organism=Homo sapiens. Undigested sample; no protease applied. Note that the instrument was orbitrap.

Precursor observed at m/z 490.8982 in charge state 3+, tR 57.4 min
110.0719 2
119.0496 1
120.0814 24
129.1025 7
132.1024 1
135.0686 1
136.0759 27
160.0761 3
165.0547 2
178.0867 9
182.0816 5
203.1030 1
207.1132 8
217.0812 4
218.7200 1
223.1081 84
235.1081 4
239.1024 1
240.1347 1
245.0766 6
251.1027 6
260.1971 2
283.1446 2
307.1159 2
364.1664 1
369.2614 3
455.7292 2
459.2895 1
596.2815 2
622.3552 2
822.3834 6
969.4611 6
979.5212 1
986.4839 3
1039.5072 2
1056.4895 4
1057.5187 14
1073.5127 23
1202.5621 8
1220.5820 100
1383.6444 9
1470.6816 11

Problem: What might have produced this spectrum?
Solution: SYFSFSRNRSGY
Estimated probability: 0.99

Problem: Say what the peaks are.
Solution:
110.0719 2 ?
119.0496 1 ?
120.0814 24 F immonium
129.1025 7 ?
132.1024 1 ?
135.0686 1 ?
136.0759 27 Y immonium
160.0761 3 ?
165.0547 2 ?
178.0867 9 ?
182.0816 5 y1
203.1030 1 ?
207.1132 8 int(FS-CO)
217.0812 4 ?
218.7200 1 ?
223.1081 84 a2
235.1081 4 int(FS)
239.1024 1 y2
240.1347 1 ?
245.0766 6 ?
251.1027 6 b2
260.1971 2 ?
283.1446 2 ?
307.1159 2 ?
364.1664 1 ?
369.2614 3 ?
455.7292 2 ?
459.2895 1 ?
596.2815 2 y5
622.3552 2 ?
822.3834 6 y7-NH3
969.4611 6 y8-NH3
979.5212 1 ?
986.4839 3 y8
1039.5072 2 ?
1056.4895 4 y9-NH3
1057.5187 14 ?
1073.5127 23 y9
1202.5621 8 y10-H2O
1220.5820 100 y10
1383.6444 9 y11
1470.6816 11 parent

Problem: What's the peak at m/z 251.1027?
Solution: The annotation at m/z 251.1027 is b2, which stands for the first 2 residues (SY), charge 1+.

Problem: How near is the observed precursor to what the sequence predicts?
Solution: m/z calculated: 490.8969. Resulting error: +2.7 ppm.

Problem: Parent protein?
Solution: DNA-(apurinic or apyrimidinic site) endonuclease 2 (APEX2, Q9UBZ4), residues 68 to 79.

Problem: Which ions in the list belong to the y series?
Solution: y1, y2, y5, y8, y9, y10 and y11.